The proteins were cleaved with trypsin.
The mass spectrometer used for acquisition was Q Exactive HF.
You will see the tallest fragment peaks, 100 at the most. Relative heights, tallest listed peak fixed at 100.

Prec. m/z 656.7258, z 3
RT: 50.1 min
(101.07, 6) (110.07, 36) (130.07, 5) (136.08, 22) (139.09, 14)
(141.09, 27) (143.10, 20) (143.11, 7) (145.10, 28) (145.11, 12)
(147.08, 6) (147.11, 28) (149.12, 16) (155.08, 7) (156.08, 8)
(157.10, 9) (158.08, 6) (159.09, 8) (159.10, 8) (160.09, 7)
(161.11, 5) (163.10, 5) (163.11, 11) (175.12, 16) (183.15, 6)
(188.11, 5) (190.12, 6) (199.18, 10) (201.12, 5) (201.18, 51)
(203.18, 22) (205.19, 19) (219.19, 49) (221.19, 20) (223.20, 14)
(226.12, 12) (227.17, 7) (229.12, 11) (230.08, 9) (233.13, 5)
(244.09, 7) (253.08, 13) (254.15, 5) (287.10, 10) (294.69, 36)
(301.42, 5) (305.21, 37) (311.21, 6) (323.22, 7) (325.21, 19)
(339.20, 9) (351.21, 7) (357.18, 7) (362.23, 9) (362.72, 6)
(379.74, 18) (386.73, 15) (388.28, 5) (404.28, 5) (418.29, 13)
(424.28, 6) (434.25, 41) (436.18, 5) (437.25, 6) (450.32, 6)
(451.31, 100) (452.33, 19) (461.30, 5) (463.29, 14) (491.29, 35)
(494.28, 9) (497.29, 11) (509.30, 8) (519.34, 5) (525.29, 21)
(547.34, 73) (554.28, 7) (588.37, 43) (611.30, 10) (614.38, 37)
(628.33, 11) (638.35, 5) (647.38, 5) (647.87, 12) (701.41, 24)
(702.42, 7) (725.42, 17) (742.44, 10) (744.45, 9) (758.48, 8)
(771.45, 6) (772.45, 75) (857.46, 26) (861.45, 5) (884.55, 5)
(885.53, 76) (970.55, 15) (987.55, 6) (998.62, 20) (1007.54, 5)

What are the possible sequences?
(itraq8)-EIPGAIILDQYK(itraq8), probability 99%

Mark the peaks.
y1+ = 451.31, b6+ = 885.53, b5+ = 772.45, b2+ = 547.34, b1+ = 434.25, y2+ = 614.38, y4+ = 857.46, b4+ = 701.41, immonium Y = 136.08, b7+ = 998.62, y3-NH3+ = 725.42, y5+ = 970.55, PGA internal = 226.12, y3+ = 742.44, IPGA internal = 339.20, a5+ = 744.45, y10-H2O++ = 702.42, LDQ internal = 357.18, immonium Q = 101.07, a2+ = 519.34